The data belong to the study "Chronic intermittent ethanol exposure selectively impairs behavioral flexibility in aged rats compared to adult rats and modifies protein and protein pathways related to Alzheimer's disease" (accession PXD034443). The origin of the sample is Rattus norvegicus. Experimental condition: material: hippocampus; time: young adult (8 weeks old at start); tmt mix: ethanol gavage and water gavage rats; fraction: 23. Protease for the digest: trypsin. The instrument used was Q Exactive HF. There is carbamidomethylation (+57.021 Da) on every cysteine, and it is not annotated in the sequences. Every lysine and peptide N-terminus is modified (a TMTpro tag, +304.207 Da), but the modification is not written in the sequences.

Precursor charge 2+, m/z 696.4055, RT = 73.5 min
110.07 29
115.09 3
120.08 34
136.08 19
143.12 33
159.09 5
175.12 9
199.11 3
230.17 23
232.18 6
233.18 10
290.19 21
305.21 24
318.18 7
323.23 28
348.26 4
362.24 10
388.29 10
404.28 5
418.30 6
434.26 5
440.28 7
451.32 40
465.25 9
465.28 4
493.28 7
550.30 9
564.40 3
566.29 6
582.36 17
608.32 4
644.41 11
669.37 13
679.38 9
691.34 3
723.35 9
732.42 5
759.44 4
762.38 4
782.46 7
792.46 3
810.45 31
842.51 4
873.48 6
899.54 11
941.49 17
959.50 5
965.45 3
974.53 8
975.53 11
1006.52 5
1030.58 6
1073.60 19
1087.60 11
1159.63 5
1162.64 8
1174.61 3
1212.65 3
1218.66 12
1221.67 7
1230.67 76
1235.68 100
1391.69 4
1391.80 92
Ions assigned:
| m/z | ion |
|---|---|
| 1391.80 | precursor |
| 451.32 | y1 |
| 120.08 | Imm-F |
| 810.45 | b5 |
| 305.21 | cleaved tag |
| 941.49 | b6 |
| 582.36 | y2 |
| 899.54 | y5 |
| 362.24 | b1 |
| 550.30 | b3 |
| 782.46 | a5 |
| 318.18 | int(GFL) |
| 493.28 | b2 |
| 1030.58 | y6 |
| 842.51 | y4 |
| 465.28 | a2 |
Likeliest peptide: GMGFLMK
ID confidence: near certain, 98%
Modifications: only the fixed ones; Precursor mass error: +0.2 ppm; Intensity explained: 35%; Measured neutral mass: 1390.796 Da; Order not fixed by the main ion series: F4-L5